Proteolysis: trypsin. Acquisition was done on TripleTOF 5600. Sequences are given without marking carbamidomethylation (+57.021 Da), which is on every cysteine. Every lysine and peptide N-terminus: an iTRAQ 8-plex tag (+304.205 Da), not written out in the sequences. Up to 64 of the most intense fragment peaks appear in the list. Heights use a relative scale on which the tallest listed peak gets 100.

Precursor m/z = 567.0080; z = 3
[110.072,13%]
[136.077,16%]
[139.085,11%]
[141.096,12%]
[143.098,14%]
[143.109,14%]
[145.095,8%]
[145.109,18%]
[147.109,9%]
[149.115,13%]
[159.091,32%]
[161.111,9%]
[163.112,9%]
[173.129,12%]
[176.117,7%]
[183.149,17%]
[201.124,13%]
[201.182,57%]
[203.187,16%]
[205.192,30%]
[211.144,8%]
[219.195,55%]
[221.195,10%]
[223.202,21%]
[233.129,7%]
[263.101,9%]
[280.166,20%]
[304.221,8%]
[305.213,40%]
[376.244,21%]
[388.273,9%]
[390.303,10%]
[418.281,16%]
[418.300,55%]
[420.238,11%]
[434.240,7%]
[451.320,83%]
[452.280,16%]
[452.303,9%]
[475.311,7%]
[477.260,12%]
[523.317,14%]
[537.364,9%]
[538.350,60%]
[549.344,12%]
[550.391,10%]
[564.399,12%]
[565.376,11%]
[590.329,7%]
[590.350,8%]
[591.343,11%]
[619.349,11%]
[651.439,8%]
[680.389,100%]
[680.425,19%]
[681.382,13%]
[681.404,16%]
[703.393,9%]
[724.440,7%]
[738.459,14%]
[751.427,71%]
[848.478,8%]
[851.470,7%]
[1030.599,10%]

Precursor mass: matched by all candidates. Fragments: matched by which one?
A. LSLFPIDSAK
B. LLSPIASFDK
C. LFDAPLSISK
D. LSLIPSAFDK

C, i.e. LFDAPLSISK. Count the b and y ions that match: 2 for A, 2 for B, 9 for C and 2 for D.

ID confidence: 99%
Peaks accounted for: whole tag = 305.21, a1 = 390.30, b1 = 418.30, y1 = 451.32, a2 = 537.36, y2 = 538.35, b2 = 565.38, y3 = 651.44, b3 = 680.39, y4 = 738.46, b4 = 751.43, b5 = 848.48, b7-H2O = 1030.60